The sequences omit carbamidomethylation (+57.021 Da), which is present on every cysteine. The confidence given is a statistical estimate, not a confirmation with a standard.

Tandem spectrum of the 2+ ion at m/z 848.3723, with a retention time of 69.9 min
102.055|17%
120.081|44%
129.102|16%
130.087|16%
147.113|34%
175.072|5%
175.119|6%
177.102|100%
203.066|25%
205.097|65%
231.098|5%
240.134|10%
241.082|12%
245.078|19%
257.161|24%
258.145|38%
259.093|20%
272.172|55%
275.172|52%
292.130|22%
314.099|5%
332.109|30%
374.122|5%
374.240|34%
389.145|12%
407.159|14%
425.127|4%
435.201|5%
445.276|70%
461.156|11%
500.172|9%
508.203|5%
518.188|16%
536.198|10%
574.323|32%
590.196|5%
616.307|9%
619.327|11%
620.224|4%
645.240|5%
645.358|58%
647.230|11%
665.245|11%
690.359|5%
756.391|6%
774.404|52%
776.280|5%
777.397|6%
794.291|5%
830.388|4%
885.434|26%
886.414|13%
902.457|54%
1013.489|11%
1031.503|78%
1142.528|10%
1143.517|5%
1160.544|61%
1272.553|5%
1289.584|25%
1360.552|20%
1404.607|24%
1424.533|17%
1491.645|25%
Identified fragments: y1 +K = 147.113; y2 +Q = 275.172; y3 +V = 374.240; y4 +A = 445.276; y5 +E = 574.323; y6 +A = 645.358; y7 +E = 774.404; y8 +Q = 902.457; y9 +E = 1031.503; y10 +E = 1160.544; y11 +E = 1289.584; y12 +D = 1404.607; y13 +S = 1491.645; b2 +GF = 205.097; b3 +S = 292.130; b4 +D = 407.159; b5 +E = 536.198; b6 +E = 665.245; b7 +E = 794.291; y1-H2O = 129.102; y1-NH3 = 130.087; y2-H2O = 257.161; y2-NH3 = 258.145; y7-H2O = 756.391; y8-NH3 = 885.434; y9-H2O = 1013.489; y10-H2O = 1142.528; y10-NH3 = 1143.517; y11-NH3 = 1272.553; b4-H2O = 389.145; b5-H2O = 518.188; b6-H2O = 647.230; b7-H2O = 776.280; a2 = 177.102; a5 = 508.203; internal SD-CO = 175.072; internal SD = 203.066; internal EE-CO = 231.098; internal EE-H2O = 241.082; internal DE = 245.078; internal EE = 259.093; internal SDE-H2O = 314.099; internal SDE = 332.109; internal DEE = 374.122; imm(E) = 102.055; imm(F) = 120.081
Sequence: GFSDEEEQEAEAVQK
Assignment confidence: 99%
PTMs: none | Elemental formula: C70H106N18O31 | Calculated monoisotopic mass: 1694.7271 Da | Intensity explained: 86% | Source protein: Core shell protein Gag P30 domain-containing protein (A0A8V0Y6A7) | Position in protein: 164-178 | Residues the ladder does not order: G1-F2

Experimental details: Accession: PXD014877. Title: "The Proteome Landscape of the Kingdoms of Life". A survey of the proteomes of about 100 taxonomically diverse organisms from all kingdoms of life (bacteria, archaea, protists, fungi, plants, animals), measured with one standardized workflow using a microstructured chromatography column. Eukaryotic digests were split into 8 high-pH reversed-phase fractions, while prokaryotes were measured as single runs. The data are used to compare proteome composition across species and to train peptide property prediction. The sample: organism: Gallus gallus; fraction: high-pH fraction 7. Peptides were generated by digestion with trypsin. Fragmentation: HCD; instrument: Q Exactive.